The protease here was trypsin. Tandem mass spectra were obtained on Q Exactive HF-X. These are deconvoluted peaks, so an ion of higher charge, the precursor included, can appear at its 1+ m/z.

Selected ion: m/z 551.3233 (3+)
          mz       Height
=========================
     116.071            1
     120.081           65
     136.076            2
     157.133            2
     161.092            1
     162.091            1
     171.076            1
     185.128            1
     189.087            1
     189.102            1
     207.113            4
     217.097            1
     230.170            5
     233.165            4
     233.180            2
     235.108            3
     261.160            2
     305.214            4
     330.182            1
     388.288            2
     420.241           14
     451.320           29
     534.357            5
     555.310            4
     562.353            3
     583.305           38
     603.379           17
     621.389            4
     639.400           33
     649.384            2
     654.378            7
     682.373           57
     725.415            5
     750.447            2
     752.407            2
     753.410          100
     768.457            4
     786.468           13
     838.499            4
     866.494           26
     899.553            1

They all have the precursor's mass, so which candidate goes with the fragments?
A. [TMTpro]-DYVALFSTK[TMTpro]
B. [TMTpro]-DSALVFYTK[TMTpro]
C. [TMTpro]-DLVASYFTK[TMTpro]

A
Count the b and y ions that match: 9 for A, 2 for B and 2 for C.

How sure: confident
Assignments:
753.410	b4
120.081	imm F
682.373	b3
583.305	b2
639.400	y3
451.320	y1
866.494	b5
420.241	b1
786.468	y4
654.378	a3
534.357	y2-18
725.415	a4
621.389	y3-18
838.499	a5
207.113	internal FS-28
233.165	internal LF-28
768.457	y4-18
555.310	a2
305.214	intact tag
235.108	internal FS
157.133	internal AL-28
136.076	imm Y
261.160	internal LF
217.097	internal FS-18
185.128	internal AL
161.092	internal ST-28
899.553	y5
171.076	internal ST-18
189.087	internal ST